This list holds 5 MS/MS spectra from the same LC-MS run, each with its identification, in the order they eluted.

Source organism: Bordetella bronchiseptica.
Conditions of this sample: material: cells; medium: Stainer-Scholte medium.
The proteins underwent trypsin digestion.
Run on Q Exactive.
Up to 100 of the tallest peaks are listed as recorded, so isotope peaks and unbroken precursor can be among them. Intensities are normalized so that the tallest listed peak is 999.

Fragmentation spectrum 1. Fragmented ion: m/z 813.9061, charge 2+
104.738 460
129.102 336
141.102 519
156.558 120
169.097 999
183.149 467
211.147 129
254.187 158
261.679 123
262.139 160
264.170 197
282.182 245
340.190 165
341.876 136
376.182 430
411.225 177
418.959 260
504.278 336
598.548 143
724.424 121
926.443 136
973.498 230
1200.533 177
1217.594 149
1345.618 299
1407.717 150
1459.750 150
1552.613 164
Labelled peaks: 129.102 [y1-H2O]; 141.102 [a2]; 169.097 [b2]; 254.187 [a3]; 262.139 [y2]; 264.170 [b3-H2O]; 282.182 [b3]; 376.182 [y3]; 411.225 [b4]; 504.278 [y4]; 973.498 [y9]; 1345.618 [y12]
ID: APIENEANNGLKNDK (confidence 99%)
Precursor error: -2.0 ppm
Matched intensity: 57%
Taxon: Bordetella bronchiseptica
Order not shown by the fragments: A1-P2, N5-E6, A7-L11, D14-K15

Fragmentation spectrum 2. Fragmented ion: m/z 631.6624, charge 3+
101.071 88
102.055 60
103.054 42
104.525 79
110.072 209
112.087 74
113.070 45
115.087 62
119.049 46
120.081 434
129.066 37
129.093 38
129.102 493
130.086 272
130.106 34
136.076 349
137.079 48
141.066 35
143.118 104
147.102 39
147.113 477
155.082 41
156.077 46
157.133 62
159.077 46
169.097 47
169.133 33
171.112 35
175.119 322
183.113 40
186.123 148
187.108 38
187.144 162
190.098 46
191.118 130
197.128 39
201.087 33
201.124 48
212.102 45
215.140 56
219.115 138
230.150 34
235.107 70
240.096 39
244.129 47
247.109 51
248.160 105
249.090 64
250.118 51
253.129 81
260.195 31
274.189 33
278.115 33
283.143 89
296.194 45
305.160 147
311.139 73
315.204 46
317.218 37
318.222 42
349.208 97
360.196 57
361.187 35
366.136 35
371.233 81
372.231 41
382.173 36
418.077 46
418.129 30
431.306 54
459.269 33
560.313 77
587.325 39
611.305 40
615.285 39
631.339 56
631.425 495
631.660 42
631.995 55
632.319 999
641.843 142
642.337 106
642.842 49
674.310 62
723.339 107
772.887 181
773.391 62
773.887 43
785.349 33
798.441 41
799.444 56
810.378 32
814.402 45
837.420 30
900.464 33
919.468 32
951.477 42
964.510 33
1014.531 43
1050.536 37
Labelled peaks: 102.055 [E immonium]; 112.087 [R-NH3 immonium]; 120.081 [F immonium]; 129.102 [y1-H2O]; 130.086 [y1-NH3]; 130.106 [y1-H2O isotope]; 147.113 [y1]; 186.123 [b3 2+]; 187.144 [a2]; 197.128 [b2-H2O]; 215.140 [b2]; 230.150 [y2-H2O]; 248.160 [y2]; 349.208 [y3]; 611.305 [y5]; 631.660 [parent 3+]; 631.995 [parent 3+ isotope]; 641.843 [b11 2+]; 772.887 [b13 2+]; 773.391 [b13 2+ isotope]; 773.887 [b13 2+ 2nd isotope]; 814.402 [b14-H2O 2+]; 964.510 [b8-NH3]
ID: TLRPVREESVDFDTTK (confidence 90%)
Precursor error: +0.7 ppm
Matched intensity: 34%
Taxon: Bordetella bronchiseptica
Order not shown by the fragments: T1-L2, P4-D11, F12-D13

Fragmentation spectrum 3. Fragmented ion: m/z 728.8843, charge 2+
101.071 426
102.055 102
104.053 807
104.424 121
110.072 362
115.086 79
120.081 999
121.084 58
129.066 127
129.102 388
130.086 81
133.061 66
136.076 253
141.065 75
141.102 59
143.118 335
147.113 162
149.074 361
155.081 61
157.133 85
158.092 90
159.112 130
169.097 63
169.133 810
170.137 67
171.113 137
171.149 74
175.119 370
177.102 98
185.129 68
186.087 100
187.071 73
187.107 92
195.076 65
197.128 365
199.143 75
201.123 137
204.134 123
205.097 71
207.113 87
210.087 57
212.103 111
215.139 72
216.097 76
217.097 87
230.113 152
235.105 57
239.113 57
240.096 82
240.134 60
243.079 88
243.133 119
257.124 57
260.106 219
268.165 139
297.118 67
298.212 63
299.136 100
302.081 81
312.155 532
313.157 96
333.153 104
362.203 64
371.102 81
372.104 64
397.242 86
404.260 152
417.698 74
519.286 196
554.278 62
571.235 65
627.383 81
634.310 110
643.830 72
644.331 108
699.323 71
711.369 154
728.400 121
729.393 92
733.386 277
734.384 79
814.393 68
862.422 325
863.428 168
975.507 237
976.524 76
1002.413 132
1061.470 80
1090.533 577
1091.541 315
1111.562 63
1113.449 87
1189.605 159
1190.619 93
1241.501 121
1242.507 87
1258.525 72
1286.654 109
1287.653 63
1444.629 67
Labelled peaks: 102.055 [E immonium]; 143.118 [a2]; 158.092 [y1-NH3]; 171.113 [b2]; 175.119 [y1]; 268.165 [b3]; 312.155 [PVD internal]; 313.157 [PVD internal isotope]; 404.260 [y3]; 519.286 [y4]; 554.278 [PVDIE internal]; 634.310 [y5]; 643.830 [y11 2+]; 644.331 [y11 2+ isotope]; 733.386 [y6]; 734.384 [y6 isotope]; 862.422 [y7]; 863.428 [y7 isotope]; 975.507 [y8]; 1090.533 [y9]; 1091.541 [y9 isotope]; 1189.605 [y10]; 1190.619 [y10 isotope]; 1286.654 [y11]; 1287.653 [y11 isotope]
ID: GLPVDIEVDDTKR (confidence 99%)
Precursor error: -2.0 ppm
Matched intensity: 32%
Taxon: Bordetella bronchiseptica
Order not shown by the fragments: G1-L2, T11-K12

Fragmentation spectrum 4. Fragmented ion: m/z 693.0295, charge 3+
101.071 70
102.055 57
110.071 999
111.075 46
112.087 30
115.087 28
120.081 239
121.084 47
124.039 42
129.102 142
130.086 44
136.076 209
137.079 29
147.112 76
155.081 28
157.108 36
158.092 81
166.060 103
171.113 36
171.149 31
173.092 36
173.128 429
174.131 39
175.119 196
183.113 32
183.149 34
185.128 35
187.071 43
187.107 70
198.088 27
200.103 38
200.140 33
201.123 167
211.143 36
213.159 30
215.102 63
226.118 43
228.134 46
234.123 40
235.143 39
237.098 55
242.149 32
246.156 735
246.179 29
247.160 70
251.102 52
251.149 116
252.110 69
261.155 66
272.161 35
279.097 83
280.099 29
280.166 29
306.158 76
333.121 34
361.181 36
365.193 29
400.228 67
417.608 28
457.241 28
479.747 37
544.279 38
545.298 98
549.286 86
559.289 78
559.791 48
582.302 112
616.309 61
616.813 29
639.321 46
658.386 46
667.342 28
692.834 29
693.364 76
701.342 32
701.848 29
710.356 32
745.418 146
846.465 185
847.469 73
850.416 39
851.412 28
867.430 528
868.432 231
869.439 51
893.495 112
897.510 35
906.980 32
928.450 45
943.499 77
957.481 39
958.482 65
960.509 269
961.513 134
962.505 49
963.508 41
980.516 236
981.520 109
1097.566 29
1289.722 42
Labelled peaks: 110.071 [H immonium]; 111.075 [H immonium isotope]; 112.087 [R-NH3 immonium]; 157.108 [y1-H2O]; 158.092 [y1-NH3]; 171.113 [GL internal]; 173.128 [SL-CO internal]; 174.131 [SL-CO internal isotope]; 175.119 [y1]; 183.113 [SL-H2O internal]; 185.128 [LA internal]; 187.071 [DA internal]; 187.107 [VD-CO internal]; 201.123 [SL internal]; 215.102 [VD internal]; 246.156 [y2]; 247.160 [y2 isotope]; 251.149 [LH internal]; 252.110 [HN internal]; 272.161 [SLA internal]; 361.181 [y3]; 365.193 [LHN internal]; 457.241 [y4-NH3]; 545.298 [y5]; 549.286 [y10 2+]; 559.289 [b10 2+]; 559.791 [b10 2+ isotope]; 582.302 [b5]; 616.309 [b11 2+]; 616.813 [b11 2+ isotope]; 639.321 [b6]; 658.386 [y6]; 701.342 [b13-H2O 2+]; 701.848 [b13-H2O 2+ isotope]; 710.356 [b13 2+]; 745.418 [y7]; 846.465 [y8]; 847.469 [y8 isotope]; 867.430 [b8]; 868.432 [b8 isotope]; 869.439 [b8 2nd isotope]; 960.509 [y9]; 961.513 [y9 isotope]; 980.516 [b9]; 981.520 [b9 isotope]; 1097.566 [y10]
ID: RPNVDGLDLHNTSLALDAR (confidence 99%)
Precursor error: -2.2 ppm
Matched intensity: 68%
Taxon: Bordetella bronchiseptica
Order not shown by the fragments: R1-D5, L7-D8, A15-L16

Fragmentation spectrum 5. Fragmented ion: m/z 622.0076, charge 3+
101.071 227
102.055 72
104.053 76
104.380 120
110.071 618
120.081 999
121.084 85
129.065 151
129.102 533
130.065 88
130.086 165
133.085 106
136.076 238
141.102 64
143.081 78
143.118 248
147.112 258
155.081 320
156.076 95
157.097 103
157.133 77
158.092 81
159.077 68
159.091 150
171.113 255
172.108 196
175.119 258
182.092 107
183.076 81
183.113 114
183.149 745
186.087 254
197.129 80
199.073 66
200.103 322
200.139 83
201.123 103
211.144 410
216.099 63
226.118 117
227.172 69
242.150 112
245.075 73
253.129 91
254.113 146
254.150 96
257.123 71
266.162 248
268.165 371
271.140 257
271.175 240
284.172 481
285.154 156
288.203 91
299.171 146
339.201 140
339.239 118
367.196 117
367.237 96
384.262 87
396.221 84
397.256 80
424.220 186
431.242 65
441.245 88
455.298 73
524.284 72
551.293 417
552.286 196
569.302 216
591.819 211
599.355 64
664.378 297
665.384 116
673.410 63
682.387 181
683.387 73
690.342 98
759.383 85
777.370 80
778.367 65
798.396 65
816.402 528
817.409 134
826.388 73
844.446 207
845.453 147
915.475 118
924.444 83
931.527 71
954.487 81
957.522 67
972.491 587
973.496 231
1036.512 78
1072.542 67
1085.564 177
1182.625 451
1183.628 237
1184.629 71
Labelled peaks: 101.071 [a1]; 110.071 [H immonium]; 129.065 [GA internal]; 129.102 [y1-H2O]; 130.086 [y1-NH3]; 143.081 [AA internal]; 143.118 [LG-CO internal]; 147.112 [y1]; 157.097 [GV internal]; 171.113 [LG internal]; 172.108 [a2]; 182.092 [b2-H2O]; 183.076 [b2-NH3]; 183.149 [LP-CO internal]; 186.087 [GAG internal]; 200.103 [b2]; 211.144 [LP internal]; 242.150 [ALG internal]; 253.129 [b3-H2O]; 254.113 [b3-NH3]; 266.162 [y2-H2O]; 268.165 [GLP internal]; 271.140 [b3]; 284.172 [y2]; 299.171 [LGAG internal]; 339.201 [AGLP internal]; 367.196 [b4-NH3]; 367.237 [PLGV internal]; 397.256 [y3]; 424.220 [b5-NH3]; 441.245 [b5]; 551.293 [b7-H2O]; 552.286 [b7-NH3]; 569.302 [b7]; 591.819 [y11 2+]; 599.355 [y5]; 664.378 [b8-H2O]; 665.384 [b8-H2O isotope]; 682.387 [b8]; 683.387 [b8 isotope]; 759.383 [y6]; 798.396 [y7-H2O]; 816.402 [y7]; 817.409 [y7 isotope]; 915.475 [y8]; 931.527 [b11-H2O]; 954.487 [y9-H2O]; 972.491 [y9]; 973.496 [y9 isotope]; 1085.564 [y10]; 1182.625 [y11]; 1183.628 [y11 isotope]; 1184.629 [y11 2nd isotope]
ID: QAALGAGLPLGVGC[+57.0215]TTIHK (confidence 99%)
Precursor error: -1.4 ppm
Matched intensity: 67%
Taxon: Bordetella bronchiseptica
Order not shown by the fragments: Q1-A2, L4-G5, A6-G7